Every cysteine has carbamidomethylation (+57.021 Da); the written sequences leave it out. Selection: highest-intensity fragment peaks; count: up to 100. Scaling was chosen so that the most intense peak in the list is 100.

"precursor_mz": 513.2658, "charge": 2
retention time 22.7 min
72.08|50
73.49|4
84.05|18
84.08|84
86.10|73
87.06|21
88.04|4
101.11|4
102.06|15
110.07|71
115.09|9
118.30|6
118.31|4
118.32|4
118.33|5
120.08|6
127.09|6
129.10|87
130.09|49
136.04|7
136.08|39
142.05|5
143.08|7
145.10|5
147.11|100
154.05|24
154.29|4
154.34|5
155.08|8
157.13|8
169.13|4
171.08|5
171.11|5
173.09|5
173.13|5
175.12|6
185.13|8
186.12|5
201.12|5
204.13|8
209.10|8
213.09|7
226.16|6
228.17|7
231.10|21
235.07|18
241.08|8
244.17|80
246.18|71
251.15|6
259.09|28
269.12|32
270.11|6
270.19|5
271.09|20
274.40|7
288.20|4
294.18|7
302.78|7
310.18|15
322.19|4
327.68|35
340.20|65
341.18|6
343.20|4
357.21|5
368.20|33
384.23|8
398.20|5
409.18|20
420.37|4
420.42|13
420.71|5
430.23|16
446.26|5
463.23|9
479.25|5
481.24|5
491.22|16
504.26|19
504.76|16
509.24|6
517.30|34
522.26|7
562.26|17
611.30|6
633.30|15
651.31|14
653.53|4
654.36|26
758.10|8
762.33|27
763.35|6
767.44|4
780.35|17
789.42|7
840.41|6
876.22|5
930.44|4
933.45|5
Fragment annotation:
mz,ion
147.11,y1 +K
246.18,y2 +V
446.26,y4 +AE
517.30,y5 +A
654.36,y6 +H
327.68,y6++
767.44,y7 +L
384.23,y7++
259.09,b2 +EE
509.24,b4 +LH
651.31,b6 +AA
780.35,b7 +E
129.10,y1-H2O
130.09,y1-NH3
228.17,y2-H2O
357.21,y3-H2O
241.08,b2-H2O
491.22,b4-H2O
562.26,b5-H2O
633.30,b6-H2O
102.06,a1
231.10,a2
481.24,a4
504.26,precursor-H2O++
504.76,precursor-NH3++
115.09,int(AA-CO)
143.08,int(AA)
209.10,int(HA)
251.15,int(LH)
322.19,int(LHA)
409.18,int(HAAE)
72.08,V immonium
84.05,E-H2O immonium
84.08,K-NH3 immonium
86.10,L/I immonium
101.11,K immonium
110.07,H immonium
Candidates, best first:
- EELHAAEVK (firm)
Modified residues: none
Elemental formula: C44H72N12O16
Calculated monoisotopic mass: 1024.5189 Da
Intensity explained: 59%
Cleavages seen: 7 of 8
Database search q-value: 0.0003
Measured neutral mass: 1024.517 Da
Termini: one end was not made by the enzyme
Order not shown by the fragments: none

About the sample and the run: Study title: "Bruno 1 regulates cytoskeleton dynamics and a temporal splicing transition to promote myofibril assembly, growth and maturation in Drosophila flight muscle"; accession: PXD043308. Material from Drosophila melanogaster was analysed. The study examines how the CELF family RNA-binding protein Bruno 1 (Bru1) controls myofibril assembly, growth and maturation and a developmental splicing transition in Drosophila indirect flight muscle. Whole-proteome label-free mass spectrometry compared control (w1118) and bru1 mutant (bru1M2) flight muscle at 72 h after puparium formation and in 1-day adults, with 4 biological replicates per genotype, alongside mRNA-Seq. Sample details: material: flight muscle. Digested with trypsin. Fragmentation was carried out by HCD, with Q Exactive HF as the instrument.